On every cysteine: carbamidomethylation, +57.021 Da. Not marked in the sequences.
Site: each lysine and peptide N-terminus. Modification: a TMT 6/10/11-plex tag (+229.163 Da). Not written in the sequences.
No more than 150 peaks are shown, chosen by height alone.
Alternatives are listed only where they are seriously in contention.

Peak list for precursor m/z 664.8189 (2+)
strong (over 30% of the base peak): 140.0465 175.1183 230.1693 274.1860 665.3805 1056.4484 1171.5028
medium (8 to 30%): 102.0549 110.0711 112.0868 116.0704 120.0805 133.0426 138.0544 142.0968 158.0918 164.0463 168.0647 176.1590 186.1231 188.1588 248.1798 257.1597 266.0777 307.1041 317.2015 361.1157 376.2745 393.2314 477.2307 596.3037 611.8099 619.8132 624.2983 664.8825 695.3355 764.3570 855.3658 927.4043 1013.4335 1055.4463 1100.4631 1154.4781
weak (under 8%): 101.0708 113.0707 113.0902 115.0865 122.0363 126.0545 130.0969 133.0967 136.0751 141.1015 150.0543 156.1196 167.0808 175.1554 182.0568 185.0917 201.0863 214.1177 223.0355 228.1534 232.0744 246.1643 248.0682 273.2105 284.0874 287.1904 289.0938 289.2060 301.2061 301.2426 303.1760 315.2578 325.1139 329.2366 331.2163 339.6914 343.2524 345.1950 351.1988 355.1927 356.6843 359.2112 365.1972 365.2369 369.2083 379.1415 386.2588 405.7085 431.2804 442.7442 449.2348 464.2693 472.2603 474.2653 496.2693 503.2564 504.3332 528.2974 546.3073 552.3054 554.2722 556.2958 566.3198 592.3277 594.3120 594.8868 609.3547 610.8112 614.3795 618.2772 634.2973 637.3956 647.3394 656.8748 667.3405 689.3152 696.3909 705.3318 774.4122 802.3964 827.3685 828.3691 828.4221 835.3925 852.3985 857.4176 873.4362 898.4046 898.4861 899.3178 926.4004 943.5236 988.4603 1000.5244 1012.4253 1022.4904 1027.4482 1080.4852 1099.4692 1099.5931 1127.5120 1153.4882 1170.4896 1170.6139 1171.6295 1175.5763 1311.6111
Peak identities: 175.1183 y1 +R, 274.1860 y2 +V, 474.2653 y4 +AE, 634.2973 y5 +C, 705.3318 y6 +A, 852.3985 y7 +F, 1012.4253 y8 +C, 317.2015 b1 +S, 477.2307 b2 +C, 624.2983 b3 +F, 695.3355 b4 +A, 855.3658 b5 +C, 926.4004 b6 +A, 1055.4463 b7 +E, 158.0918 y1-17, 257.1597 y2-17, 289.2060 a1, 449.2348 a2, 596.3037 a3, 667.3405 a4, 827.3685 a5, 898.4046 a6, 1027.4482 a7, 361.1157 int CAE, 379.1415 int CFA, 102.0549 imm. E, 112.0868 imm. R-17, 120.0805 imm. F, 133.0426 imm. C(cam), 230.1693 intact tag, 113.0902 imm. R-17+i
Ranked matches:
- SCFACAEVR | 99%
Mods: only the fixed ones
Monoisotopic mass: 1327.6216 Da
Precursor mass error: +1.3 ppm
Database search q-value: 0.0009
Species: Nematostella vectensis
Precursor neutral mass: 1327.623 Da
Order taken from the database: none

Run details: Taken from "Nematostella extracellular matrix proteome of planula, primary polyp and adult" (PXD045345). The material is from Nematostella vectensis. The sample: material: decellularized mesoglea (extracellular matrix). Proteolytic enzyme: trypsin. The mass spectrometer used for acquisition was Q Exactive.